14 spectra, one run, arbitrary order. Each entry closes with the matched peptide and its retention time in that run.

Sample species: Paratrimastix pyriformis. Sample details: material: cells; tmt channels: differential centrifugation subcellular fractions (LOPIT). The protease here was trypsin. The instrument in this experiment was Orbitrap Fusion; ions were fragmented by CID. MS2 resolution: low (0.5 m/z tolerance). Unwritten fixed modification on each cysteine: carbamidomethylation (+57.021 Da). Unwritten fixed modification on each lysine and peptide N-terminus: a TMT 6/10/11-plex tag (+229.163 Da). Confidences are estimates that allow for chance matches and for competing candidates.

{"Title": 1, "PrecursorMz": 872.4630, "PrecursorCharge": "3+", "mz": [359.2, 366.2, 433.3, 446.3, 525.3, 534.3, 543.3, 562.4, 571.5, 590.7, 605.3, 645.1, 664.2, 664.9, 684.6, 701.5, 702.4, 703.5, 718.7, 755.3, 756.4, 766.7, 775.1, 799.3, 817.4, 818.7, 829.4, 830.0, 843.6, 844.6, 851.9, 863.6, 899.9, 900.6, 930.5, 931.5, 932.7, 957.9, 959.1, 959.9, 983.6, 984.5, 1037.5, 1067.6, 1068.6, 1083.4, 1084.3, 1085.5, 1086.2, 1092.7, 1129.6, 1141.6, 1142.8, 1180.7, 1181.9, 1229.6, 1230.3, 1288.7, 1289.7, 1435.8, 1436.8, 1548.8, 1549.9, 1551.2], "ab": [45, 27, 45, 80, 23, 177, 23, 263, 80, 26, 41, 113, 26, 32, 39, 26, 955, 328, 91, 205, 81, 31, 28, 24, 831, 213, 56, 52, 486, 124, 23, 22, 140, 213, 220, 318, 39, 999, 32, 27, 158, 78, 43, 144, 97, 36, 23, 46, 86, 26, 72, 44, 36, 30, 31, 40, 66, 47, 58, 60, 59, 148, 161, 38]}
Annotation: y2 +GK = 433.3 | y3 +T = 534.3 | y4 +A = 605.3 | y5 +P = 702.4 | y6 +D = 817.4 | y7 +I = 930.5 | y8 +H = 1067.6 | y9 +L = 1180.7 | y18 2+ = 1085.5 | b2 +ES = 446.3 | b3 +P = 543.3 | b5 +PD = 755.3 | b7 +ID = 983.6 | b9 +TG = 1141.6 | b9 2+ = 571.5 | b10 +F = 1288.7 | b10 2+ = 645.1 | b11 +F = 1435.8 | b12 +L = 1548.8 | b13 2+ +H = 843.6 | b14 2+ +I = 899.9 | b15 2+ +D = 957.9 | b3-H2O = 525.3 | y5 isotope = 703.5 | b5 isotope = 756.4 | b7 isotope = 984.5 | y8 isotope = 1068.6 | b9 isotope = 1142.8 | b11 isotope = 1436.8 | b12 isotope = 1549.9
Candidate: ESPPDIDTGFFLHIDPATGK, 0.99
Retention time: 134.1 min

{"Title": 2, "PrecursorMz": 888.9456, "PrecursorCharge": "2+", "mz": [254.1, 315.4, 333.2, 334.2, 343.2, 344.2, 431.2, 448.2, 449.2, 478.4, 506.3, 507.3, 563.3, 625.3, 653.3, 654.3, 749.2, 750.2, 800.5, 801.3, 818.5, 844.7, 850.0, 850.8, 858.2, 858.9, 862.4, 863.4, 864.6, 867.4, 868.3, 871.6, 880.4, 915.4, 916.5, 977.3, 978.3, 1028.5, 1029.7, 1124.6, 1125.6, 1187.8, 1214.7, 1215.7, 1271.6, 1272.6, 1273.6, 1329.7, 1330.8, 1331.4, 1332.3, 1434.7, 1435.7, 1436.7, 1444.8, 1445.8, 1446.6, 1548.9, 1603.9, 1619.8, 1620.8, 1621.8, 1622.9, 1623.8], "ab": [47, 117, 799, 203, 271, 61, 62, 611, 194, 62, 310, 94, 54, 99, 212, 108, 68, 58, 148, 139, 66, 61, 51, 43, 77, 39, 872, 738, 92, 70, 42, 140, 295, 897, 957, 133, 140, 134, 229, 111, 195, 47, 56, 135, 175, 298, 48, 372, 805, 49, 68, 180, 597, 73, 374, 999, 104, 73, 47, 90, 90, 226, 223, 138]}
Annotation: y3 +GTR = 333.2 | y4 +D = 448.2 | y5 +D = 563.3 | y6 +W = 749.2 | y7 +L = 862.4 | y9 +FD = 1124.6 | y10 +F = 1271.6 | y11 +Y = 1434.7 | b1 +L = 343.2 | b2 +Y = 506.3 | b3 +F = 653.3 | b4 +F = 800.5 | b5 +D = 915.4 | b6 +L = 1028.5 | b7 +W = 1214.7 | b8 +D = 1329.7 | b9 +D = 1444.8 | y4-NH3 = 431.2 | a1 = 315.4 | a2 = 478.4 | a3 = 625.3 | y4 isotope = 449.2 | b2 isotope = 507.3 | b3 isotope = 654.3
Candidate: LYFFDLWDDGTR, 0.99
Retention time: 167.0 min

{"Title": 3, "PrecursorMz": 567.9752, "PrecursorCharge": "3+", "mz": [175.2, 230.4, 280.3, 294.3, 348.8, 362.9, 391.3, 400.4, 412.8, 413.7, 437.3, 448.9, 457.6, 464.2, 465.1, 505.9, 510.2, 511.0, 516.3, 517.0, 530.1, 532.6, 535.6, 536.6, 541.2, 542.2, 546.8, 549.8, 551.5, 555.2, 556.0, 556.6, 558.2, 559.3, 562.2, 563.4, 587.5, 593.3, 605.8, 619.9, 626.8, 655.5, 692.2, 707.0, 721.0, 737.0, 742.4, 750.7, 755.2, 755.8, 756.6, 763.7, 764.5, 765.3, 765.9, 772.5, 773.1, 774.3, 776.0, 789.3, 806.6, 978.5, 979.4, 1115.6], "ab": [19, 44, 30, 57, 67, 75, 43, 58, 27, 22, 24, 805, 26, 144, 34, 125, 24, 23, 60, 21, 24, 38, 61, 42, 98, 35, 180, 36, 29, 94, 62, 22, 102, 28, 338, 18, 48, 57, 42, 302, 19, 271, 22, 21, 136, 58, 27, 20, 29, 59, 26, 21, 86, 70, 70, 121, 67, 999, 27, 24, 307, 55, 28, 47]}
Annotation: y1 +R = 175.2 | y4 +AMS = 464.2 | y5 +E = 593.3 | y6 +V = 692.2 | y7 +N = 806.6 | y9 +GD = 978.5 | y10 +H = 1115.6 | y10 2+ = 558.2 | b1 +K = 587.5 | b4 2+ +HGD = 448.9 | b5 2+ +N = 505.9 | b6 2+ +V = 555.2 | b7 2+ +E = 619.9 | b8 2+ +A = 655.5 | b9 2+ +M = 721.0 | b6-NH3 2+ or b6-H2O 2+ = 546.8 | b10 2+ or b3-NH3 = 764.5 | p-H2O 3+ = 562.2 | y4 isotope = 465.1 | y9 isotope = 979.4
Candidate: KHGDNVEAMSR, 0.99
Retention time: 37.3 min

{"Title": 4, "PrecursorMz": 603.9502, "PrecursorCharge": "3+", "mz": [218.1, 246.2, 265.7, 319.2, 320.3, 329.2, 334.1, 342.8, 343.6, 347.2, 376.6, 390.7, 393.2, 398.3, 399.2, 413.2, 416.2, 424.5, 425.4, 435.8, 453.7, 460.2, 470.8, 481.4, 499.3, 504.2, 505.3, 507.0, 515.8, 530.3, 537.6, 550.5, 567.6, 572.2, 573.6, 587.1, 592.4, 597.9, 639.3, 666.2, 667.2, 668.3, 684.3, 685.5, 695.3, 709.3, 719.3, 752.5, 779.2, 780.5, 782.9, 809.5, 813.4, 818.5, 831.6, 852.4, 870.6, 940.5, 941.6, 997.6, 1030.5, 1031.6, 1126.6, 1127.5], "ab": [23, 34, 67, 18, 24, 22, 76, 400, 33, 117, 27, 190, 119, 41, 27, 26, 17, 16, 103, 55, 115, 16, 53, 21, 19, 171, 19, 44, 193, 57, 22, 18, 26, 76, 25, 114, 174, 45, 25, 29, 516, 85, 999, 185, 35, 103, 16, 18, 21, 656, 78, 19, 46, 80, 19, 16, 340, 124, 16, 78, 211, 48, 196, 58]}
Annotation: y2 +AR = 246.2 | y3 +F = 393.2 | y4 +H = 530.3 | y5 +G = 587.1 | y6 +P = 684.3 | y6 2+ = 342.8 | y7 +E = 813.4 | y8 +G = 870.6 | y8 2+ = 435.8 | y9 +C = 1030.5 | y9 2+ = 515.8 | y10 2+ +L = 572.2 | b3 +GGC = 504.2 | b4 +Y = 667.2 | b5 +L = 780.5 | b5 2+ = 390.7 | b6 +C = 940.5 | b7 +G = 997.6 | b8 +E = 1126.6 | b11 2+ +PGH = 709.3 | b12 2+ +F = 782.9 | b13 2+ +A = 818.5 | b3 isotope = 505.3 | b4 isotope = 668.3 | y6 isotope = 685.5 | b6 isotope = 941.6 | y9 isotope = 1031.6 | b8 isotope = 1127.5
Candidate: GGCYLCGEPGHFAR, 0.99
Retention time: 65.6 min

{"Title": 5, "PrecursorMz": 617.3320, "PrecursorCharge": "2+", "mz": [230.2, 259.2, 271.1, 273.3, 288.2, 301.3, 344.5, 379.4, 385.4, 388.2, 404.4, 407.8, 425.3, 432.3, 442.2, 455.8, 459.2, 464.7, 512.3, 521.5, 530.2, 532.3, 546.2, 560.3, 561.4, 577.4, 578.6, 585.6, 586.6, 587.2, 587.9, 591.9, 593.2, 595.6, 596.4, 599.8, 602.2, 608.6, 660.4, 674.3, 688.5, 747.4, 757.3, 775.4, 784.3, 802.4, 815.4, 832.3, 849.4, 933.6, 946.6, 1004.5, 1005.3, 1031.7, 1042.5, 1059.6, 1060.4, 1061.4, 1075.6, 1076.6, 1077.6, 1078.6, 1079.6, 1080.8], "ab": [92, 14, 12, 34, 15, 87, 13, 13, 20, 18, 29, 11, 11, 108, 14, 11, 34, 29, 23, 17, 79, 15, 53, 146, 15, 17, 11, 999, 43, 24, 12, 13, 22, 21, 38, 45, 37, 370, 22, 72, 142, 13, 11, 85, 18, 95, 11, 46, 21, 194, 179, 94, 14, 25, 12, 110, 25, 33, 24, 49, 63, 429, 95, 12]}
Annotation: y4 = 459.2 | y4 2+ = 230.2 | y5 +S = 546.2 | y6 +Q = 674.3 | y7 +Q = 802.4 | y8 +M = 933.6 | b1 +A = 301.3 | b2 +M = 432.3 | b3 +Q = 560.3 | b4 +Q = 688.5 | b5 +S = 775.4 | b6 +G = 832.3 | b7 +N = 946.6 | b8 +L = 1059.6 | a1 = 273.3 | a2 = 404.4 | a4 = 660.4 | p-H2O 2+ = 608.6 | b3 isotope = 561.4 | b8 isotope = 1060.4
Candidate: AMQQSGNLR, 0.99
Retention time: 43.5 min

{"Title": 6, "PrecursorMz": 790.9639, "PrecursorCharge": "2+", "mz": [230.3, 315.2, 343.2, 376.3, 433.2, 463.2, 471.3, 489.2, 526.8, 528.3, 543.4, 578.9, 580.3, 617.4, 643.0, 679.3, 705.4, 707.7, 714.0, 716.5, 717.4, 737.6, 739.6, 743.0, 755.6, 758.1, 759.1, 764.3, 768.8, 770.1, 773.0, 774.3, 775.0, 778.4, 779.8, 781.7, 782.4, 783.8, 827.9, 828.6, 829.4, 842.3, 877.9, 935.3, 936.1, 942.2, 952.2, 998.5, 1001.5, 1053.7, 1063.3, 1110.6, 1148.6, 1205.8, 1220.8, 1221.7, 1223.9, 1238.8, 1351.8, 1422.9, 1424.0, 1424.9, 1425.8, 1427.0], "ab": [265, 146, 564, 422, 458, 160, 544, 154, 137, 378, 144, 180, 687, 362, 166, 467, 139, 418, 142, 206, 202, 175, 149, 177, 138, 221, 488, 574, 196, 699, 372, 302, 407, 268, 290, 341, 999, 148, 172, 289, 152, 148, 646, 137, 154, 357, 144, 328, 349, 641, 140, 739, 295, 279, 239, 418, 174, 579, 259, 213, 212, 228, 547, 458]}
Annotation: y1 +K = 376.3 | y2 +G = 433.2 | y3 +F = 580.3 | y4 +V = 679.3 | y7 +PNY = 1053.7 | y8 +G = 1110.6 | y9 +Q = 1238.8 | b1 +I = 343.2 | b2 +Q = 471.3 | b3 +G = 528.3 | b7 = 1001.5 | b8 +F = 1148.6 | b9 +G = 1205.8 | a1 = 315.2 | p-H2O 2+ = 782.4
Candidate: IQGPNYVFGK, 0.99
Retention time: 104.1 min

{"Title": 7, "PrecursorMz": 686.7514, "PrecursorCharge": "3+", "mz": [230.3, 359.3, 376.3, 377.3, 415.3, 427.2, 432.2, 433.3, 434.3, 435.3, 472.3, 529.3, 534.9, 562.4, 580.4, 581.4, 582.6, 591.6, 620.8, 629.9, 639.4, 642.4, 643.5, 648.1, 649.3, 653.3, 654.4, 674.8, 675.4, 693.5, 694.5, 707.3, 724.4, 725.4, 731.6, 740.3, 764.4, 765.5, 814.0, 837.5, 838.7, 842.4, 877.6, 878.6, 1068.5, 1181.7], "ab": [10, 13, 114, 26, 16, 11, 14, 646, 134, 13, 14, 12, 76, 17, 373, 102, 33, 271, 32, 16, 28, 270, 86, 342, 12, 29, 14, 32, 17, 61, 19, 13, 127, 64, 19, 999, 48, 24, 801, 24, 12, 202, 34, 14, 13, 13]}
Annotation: y1 +K = 376.3 | y2 +G = 433.3 | y3 +F = 580.4 | y4 +L = 693.5 | y5 +A = 764.4 | y6 +L = 877.6 | b2 +EL = 472.3 | b3 +G = 529.3 | b4 +L = 642.4 | b8 2+ = 534.9 | b9 2+ +I = 591.6 | b10 2+ +L = 648.1 | b12 2+ +AL = 740.3 | b13 2+ +F = 814.0 | b14 2+ +G = 842.4 | y1 isotope = 377.3 | y2 isotope = 434.3 | y3 isotope = 581.4 | b4 isotope = 643.5 | y4 isotope = 694.5 | y6 isotope = 878.6
Candidate: ELGLPSNQILALFGK, 0.99
Retention time: 164.4 min

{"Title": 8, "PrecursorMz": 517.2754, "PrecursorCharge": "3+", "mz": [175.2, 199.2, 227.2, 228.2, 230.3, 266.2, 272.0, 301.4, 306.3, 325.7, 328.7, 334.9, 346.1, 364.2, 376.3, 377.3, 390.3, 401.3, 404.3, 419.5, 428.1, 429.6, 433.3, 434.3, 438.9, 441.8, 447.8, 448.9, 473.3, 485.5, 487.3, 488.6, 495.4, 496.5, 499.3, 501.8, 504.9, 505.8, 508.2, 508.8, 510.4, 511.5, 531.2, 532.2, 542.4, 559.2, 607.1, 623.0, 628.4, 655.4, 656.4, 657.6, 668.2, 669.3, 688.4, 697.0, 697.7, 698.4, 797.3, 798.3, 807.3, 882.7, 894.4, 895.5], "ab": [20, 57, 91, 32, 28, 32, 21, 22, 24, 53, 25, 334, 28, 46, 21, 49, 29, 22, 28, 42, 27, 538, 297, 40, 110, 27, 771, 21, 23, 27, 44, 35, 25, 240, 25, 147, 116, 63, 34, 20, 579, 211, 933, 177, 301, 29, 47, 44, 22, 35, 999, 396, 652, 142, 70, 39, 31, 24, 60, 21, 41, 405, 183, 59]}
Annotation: y1 +R = 175.2 | y2 +M = 306.3 | y4 +PQ = 531.2 | y5 +H = 668.2 | y5 2+ = 334.9 | y6 +E = 797.3 | y7 +P = 894.4 | y7 2+ = 447.8 | y8 2+ +N = 504.9 | b4 = 542.4 | b5 +N = 656.4 | b7 2+ +PE = 441.8 | b8 2+ +H = 510.4 | b10 2+ +PQ = 623.0 | b11 2+ +M = 688.4 | y7-H2O 2+ = 438.9 | a3 = 401.3 | y4 isotope = 532.2 | b5 isotope = 657.6 | y5 isotope = 669.3 | y6 isotope = 798.3 | y7 isotope = 895.5
Candidate: AGALNPEHPQMR, 0.99
Retention time: 52.7 min

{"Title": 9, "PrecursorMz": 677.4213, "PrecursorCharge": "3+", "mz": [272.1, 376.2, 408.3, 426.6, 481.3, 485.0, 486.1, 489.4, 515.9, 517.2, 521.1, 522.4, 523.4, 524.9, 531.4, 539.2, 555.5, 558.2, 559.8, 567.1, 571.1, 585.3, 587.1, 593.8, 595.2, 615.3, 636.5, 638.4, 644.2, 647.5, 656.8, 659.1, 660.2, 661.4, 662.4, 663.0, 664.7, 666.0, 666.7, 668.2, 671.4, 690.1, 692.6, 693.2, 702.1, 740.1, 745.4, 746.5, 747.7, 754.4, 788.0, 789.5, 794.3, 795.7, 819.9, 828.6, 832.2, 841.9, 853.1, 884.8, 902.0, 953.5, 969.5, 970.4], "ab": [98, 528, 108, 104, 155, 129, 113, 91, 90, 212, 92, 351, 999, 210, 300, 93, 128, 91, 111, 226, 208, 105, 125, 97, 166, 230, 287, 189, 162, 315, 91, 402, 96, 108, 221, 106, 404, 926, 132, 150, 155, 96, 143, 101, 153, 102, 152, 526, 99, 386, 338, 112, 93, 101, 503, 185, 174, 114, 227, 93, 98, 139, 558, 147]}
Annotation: y1 +K = 376.2 | y2 +F = 523.4 | y8 2+ = 531.4 | y13 2+ = 788.0 | b7 = 969.5 | b13 2+ = 754.4 | b3-H2O = 585.3 | y3 or y10 2+ = 636.5 | b7 isotope = 970.4
Candidate: IIM(+15.99)GVPIPLGTGLFK, 0.99
Retention time: 172.4 min

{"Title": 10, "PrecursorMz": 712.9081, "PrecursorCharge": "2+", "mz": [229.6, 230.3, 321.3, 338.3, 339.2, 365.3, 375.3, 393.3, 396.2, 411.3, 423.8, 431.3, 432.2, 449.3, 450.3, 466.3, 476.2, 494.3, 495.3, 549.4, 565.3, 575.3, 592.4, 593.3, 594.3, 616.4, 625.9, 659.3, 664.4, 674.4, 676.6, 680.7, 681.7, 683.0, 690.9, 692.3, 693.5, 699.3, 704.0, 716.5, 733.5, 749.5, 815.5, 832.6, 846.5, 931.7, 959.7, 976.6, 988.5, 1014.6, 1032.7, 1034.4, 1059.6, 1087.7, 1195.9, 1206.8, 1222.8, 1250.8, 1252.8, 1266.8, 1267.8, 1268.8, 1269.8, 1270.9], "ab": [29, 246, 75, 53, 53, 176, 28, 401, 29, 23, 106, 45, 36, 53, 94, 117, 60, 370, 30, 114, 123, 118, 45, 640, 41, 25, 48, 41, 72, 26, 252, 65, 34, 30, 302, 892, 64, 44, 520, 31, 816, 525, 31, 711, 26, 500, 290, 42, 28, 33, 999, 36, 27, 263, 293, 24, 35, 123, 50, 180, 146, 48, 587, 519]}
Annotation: y2 +YR = 338.3 | y5 +PLQ = 676.6 | y6 +G = 733.5 | y7 +V = 832.6 | y8 +V = 931.7 | y9 +T = 1032.7 | b1 +Y = 393.3 | b2 +T = 494.3 | b3 +V = 593.3 | b4 +V = 692.3 | b5 +G = 749.5 | b6 +P = 846.5 | b7 +L = 959.7 | b8 +Q = 1087.7 | b9 +Y = 1250.8 | y2-NH3 = 321.3 | y3-NH3 = 449.3 | y6-NH3 = 716.5 | y7-NH3 = 815.5 | y9-H2O = 1014.6 | b3-H2O = 575.3 | b4-H2O = 674.4 | a1 = 365.3 | a3 = 565.3 | a9 = 1222.8 | y3 or a2 = 466.3 | p-H2O 2+ = 704.0 | b2 isotope = 495.3 | b3 isotope = 594.3 | b4 isotope = 693.5
Candidate: YTVVGPLQYR, 0.99
Retention time: 97.0 min

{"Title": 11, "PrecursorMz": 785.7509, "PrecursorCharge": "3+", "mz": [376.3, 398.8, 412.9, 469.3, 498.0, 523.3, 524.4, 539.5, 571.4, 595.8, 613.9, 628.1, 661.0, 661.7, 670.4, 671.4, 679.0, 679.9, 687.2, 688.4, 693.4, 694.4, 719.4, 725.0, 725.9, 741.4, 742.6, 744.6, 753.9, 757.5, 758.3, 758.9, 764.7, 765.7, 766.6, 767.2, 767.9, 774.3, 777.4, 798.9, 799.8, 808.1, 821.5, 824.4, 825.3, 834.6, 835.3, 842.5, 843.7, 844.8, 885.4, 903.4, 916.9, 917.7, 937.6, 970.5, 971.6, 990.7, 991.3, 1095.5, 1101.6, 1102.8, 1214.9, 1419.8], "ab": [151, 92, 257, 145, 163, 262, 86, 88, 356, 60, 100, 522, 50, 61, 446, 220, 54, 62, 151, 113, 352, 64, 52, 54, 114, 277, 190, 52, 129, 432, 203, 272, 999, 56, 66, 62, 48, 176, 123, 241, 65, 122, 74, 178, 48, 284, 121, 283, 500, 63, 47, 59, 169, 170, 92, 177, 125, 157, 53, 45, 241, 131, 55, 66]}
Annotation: y1 +K = 376.3 | y2 +F = 523.3 | y3 +F = 670.4 | y4 +A = 741.4 | y5 +T = 842.5 | y6 +Q = 970.5 | y7 +M = 1101.6 | y11 2+ = 766.6 | y12 2+ +H = 835.3 | b5 = 687.2 | b6 +H = 824.4 | b6 2+ = 412.9 | b7 +I = 937.6 | b7 2+ = 469.3 | b8 2+ +G = 498.0 | b9 2+ +M(+15.99) = 571.4 | b10 2+ +I = 628.1 | b11 2+ +M = 693.4 | b12 2+ +Q = 757.5 | b13 2+ +T = 808.1 | b14 2+ +A = 843.7 | b15 2+ +F = 916.9 | b16 2+ +F = 990.7 | b13-H2O 2+ = 798.9 | y2 isotope = 524.4 | y3 isotope = 671.4 | b6 isotope = 825.3 | y6 isotope = 971.6 | y7 isotope = 1102.8
Candidate: TGNGQHIGM(+15.99)IMQTAFFK, 0.99
Retention time: 107.0 min

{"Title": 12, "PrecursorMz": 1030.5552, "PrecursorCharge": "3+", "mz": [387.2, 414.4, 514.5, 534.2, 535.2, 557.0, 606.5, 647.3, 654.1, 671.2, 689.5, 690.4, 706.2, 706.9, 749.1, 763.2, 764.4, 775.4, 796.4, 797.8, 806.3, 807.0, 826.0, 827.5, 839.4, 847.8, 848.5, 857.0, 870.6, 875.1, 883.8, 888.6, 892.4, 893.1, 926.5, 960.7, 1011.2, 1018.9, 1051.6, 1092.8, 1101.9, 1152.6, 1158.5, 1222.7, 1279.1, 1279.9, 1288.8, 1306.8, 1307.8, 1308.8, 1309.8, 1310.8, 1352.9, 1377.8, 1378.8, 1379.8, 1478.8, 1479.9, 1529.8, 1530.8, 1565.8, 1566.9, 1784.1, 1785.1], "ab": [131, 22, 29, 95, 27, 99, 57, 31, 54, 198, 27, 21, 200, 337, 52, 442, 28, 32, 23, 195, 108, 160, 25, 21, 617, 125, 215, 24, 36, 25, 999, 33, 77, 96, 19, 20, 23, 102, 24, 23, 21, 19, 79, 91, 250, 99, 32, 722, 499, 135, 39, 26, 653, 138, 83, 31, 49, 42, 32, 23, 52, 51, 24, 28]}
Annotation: y3 +PDR = 387.2 | y4 +F = 534.2 | y5 +L = 647.3 | y6 +Q = 775.4 | y7 +L = 888.6 | y8 +Y = 1051.6 | y9 +T = 1152.6 | y11 +PG = 1306.8 | y11 2+ = 654.1 | y12 +A = 1377.8 | y12 2+ = 689.5 | y13 +T = 1478.8 | y14 +S = 1565.8 | b5 = 827.5 | b6 +V = 926.5 | b8 2+ +AD = 557.0 | b9 2+ +V = 606.5 | b10 2+ +E = 671.2 | b12 2+ +AL = 763.2 | b13 2+ +S = 806.3 | b14 2+ +T = 857.0 | b15 +A = 1784.1 | b19 2+ = 1101.9 | b20 2+ +L = 1158.5 | b22 2+ +QL = 1279.1 | y7-H2O = 870.6 | y11-H2O = 1288.8 | b13-H2O 2+ = 797.8 | b17-H2O 2+ = 960.7 | b18-H2O 2+ = 1011.2 | b19-H2O 2+ = 1092.8 | y24 3+ or b15-H2O 2+ = 883.8 | y4 isotope = 535.2 | y11 isotope = 1307.8 | y12 isotope = 1378.8 | y13 isotope = 1479.9 | y14 isotope = 1566.9 | b15 isotope = 1785.1
Candidate: VLFTHVADVEALSTAPGTYLQLFPDR, 0.99
Retention time: 160.2 min

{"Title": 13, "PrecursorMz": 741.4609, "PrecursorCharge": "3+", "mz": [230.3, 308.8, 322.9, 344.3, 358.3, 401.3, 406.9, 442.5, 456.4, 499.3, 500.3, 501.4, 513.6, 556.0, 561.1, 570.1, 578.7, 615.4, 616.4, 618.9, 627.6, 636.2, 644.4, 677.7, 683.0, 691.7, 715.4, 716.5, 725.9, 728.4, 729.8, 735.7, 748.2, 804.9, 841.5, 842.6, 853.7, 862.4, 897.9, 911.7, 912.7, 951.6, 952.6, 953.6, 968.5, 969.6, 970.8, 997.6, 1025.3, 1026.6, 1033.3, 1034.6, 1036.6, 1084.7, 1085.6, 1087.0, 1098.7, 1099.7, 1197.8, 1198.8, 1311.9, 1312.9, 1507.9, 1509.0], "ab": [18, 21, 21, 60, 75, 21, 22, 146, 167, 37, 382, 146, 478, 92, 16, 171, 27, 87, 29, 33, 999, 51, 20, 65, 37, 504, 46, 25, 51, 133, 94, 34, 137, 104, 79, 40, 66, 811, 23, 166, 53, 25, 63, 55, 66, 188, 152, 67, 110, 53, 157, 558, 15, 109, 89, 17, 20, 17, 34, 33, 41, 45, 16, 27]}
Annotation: y3 +ILR = 401.3 | y4 +V = 500.3 | y5 +D = 615.4 | y6 +I = 728.4 | y7 +L = 841.5 | y8 +Q = 969.6 | y9 +D = 1084.7 | y10 +I = 1197.8 | y11 +N = 1311.9 | y13 +PV = 1507.9 | b2 +GK = 644.4 | b2 2+ = 322.9 | b3 +A = 715.4 | b3 2+ = 358.3 | b4 2+ +P = 406.9 | b5 2+ +V = 456.4 | b6 2+ +N = 513.6 | b7 2+ +I = 570.1 | b8 2+ +D = 627.6 | b9 2+ +Q = 691.7 | b10 2+ +L = 748.2 | b11 2+ +I = 804.9 | b12 2+ +D = 862.4 | y8-H2O = 951.6 | y8-NH3 = 952.6 | b13 2+ or b5 = 911.7 | y4 isotope = 501.4 | b3 isotope = 716.5 | y7 isotope = 842.6 | y9 isotope = 1085.6
Candidate: GKAPVNIDQLIDVILR, 0.99
Retention time: 155.4 min

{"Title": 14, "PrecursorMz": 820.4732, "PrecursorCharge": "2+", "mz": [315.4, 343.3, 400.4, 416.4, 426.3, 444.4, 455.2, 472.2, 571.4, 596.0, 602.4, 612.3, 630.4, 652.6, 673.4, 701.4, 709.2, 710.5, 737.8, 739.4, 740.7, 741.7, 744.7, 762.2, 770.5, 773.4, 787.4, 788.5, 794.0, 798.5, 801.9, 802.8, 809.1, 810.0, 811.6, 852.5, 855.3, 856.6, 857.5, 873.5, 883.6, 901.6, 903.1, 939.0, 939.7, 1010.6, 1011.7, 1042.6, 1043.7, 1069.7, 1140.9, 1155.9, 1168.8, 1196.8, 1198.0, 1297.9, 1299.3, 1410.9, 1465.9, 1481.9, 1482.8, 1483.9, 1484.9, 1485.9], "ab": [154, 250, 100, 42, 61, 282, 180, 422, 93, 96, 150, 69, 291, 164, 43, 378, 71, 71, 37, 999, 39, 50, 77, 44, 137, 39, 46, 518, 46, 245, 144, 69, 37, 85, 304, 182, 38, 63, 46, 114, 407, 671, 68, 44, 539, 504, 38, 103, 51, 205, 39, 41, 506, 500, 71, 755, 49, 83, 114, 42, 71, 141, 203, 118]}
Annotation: y4 = 472.2 | y5 +V = 571.4 | y7 +PA = 739.4 | y8 +L = 852.5 | y9 +S = 939.7 | y10 +A = 1010.6 | y11 +W = 1196.8 | y12 +T = 1297.9 | b1 +L = 343.3 | b2 +T = 444.4 | b3 +W = 630.4 | b4 +A = 701.4 | b5 +S = 788.5 | b6 +L = 901.6 | b8 +PA = 1069.7 | b9 +V = 1168.8 | b12 +PAE = 1465.9 | y4-NH3 = 455.2 | b2-H2O = 426.3 | b3-H2O = 612.3 | b5-H2O = 770.5 | b6-H2O = 883.6 | a1 = 315.4 | a2 = 416.4 | a3 = 602.4 | a4 = 673.4 | a6 = 873.5 | a9 = 1140.9 | p-H2O 2+ = 811.6 | y10 isotope = 1011.7
Candidate: LTWASLPAVPAER, 0.99
Retention time: 125.6 min